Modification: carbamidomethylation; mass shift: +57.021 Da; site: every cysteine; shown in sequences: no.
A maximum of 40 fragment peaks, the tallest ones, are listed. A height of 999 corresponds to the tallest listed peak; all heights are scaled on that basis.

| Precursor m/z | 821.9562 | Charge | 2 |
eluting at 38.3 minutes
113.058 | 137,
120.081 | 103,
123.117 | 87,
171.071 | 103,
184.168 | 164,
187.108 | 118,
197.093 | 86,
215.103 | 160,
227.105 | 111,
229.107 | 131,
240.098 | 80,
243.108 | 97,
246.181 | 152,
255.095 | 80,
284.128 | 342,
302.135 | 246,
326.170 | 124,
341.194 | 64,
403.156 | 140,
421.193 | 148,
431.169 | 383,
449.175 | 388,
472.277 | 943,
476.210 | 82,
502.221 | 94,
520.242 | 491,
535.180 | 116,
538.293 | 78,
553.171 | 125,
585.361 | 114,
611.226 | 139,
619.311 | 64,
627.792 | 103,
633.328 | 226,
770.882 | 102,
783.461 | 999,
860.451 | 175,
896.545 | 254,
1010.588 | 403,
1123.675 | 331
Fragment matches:
| m/z | ion |
|---|---|
| 120.081 | immonium F |
| 187.108 | a2 |
| 197.093 | b2-H2O |
| 215.103 | b2 |
| 227.105 | PE internal |
| 246.181 | y2 |
| 284.128 | b3-H2O |
| 302.135 | b3 |
| 326.170 | PEV internal |
| 472.277 | y4 |
| 520.242 | b5 |
| 585.361 | y5 |
| 633.328 | b6 |
| 783.461 | y7 |
| 860.451 | b8 |
| 896.545 | y8 |
| 1010.588 | y9 |
| 1123.675 | y10 |
Top hit: [Delta:H(2)C(2)]-TSSFALNLPTLPEVK (prob. 0.85)
Precursor error: +0.0 ppm; Explained intensity: 65%; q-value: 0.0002; Protein: Apolipoprotein B-100 (APOB, P04114); Position in protein: 3776-3790; Residues whose order the peaks leave open: T1-S2, F4-A5, P9-T10, P12-E13, V14-K15

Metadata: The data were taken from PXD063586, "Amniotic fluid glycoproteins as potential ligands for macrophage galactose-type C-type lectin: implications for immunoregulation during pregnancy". Sample from Homo sapiens. Sample details: material: amniotic fluid. The proteins underwent trypsin digestion. The mass spectrometer used for acquisition was Orbitrap Exploris 480.